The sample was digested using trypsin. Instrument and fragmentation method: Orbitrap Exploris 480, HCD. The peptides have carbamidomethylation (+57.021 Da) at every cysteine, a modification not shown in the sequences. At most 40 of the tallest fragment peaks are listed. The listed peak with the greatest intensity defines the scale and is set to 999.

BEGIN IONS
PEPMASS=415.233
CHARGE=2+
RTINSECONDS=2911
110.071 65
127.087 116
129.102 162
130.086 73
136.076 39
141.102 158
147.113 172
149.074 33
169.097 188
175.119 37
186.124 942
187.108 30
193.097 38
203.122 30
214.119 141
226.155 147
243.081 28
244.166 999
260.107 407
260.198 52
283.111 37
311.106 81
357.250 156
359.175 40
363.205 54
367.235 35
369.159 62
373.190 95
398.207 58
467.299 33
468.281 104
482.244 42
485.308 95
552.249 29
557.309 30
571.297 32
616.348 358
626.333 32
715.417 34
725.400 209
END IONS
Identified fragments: y1-H2O at 129.102, y1-NH3 at 130.086, y1 at 147.113, a2 at 186.124, b2 at 214.119, y2-H2O at 226.155, y2 at 244.166, internal MQ at 260.107, y3 at 357.250, internal VMQ at 359.175, internal MQI at 373.190, y4-H2O at 467.299, y4-NH3 at 468.281, y4 at 485.308, y5 at 616.348, y6 at 715.417
Best match: NVMQIPK, 99%
Chemical formula: C36H64N10O10S | Monoisotopic mass: 828.4528 Da | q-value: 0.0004 | Measured neutral mass: 828.451 Da | Residues the ladder does not order: none